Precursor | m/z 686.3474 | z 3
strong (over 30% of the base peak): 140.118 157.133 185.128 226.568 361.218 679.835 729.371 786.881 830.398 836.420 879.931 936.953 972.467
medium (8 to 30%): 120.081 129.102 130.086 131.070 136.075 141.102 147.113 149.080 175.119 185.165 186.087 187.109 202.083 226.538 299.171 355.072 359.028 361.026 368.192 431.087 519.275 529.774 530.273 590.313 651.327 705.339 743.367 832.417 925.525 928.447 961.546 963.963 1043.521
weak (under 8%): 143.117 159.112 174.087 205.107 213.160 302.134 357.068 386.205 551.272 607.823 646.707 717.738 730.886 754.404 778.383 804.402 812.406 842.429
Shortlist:
* LANSVDVGSLRDPQEDSVR	firm, 99%
Formula: C84H141N27O33
Precursor error: +0.9 ppm
Share of listed intensity explained: 59%
Bonds covered: 12 of 18
Order not fixed by the main ion series: S9-L10, R11-D12, P13-D16, S17-V18
Peak identities: 157.13 [a2] | 159.11 [SV-28 internal] | 174.09 [NS-28 internal] | 175.12 [y1] | 185.13 [b2] | 186.09 [AN internal] | 187.11 [SV internal] | 202.08 [NS internal] | 299.17 [b3] | 302.13 [SVD internal] | 361.22 [y3] | 368.19 [b4-18] | 386.21 [b4] | 551.27 [y9(2+)] | 651.33 [y11(2+)] | 679.84 [y12(2+)] | 729.37 [y13(2+)] | 786.88 [y14(2+)] | 830.40 [y7] | 836.42 [y15(2+)] | 879.93 [y16(2+)] | 928.45 [y17-17(2+)] | 936.95 [y17(2+)] | 963.96 [y18-17(2+)] | 972.47 [y18(2+)]

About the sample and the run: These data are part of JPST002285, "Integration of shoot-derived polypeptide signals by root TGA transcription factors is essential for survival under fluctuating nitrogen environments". Sampled organism(s): Arabidopsis thaliana. Protein digestion was performed with trypsin. The fragmentation method was HCD, and the measurements were made on Orbitrap Exploris 480.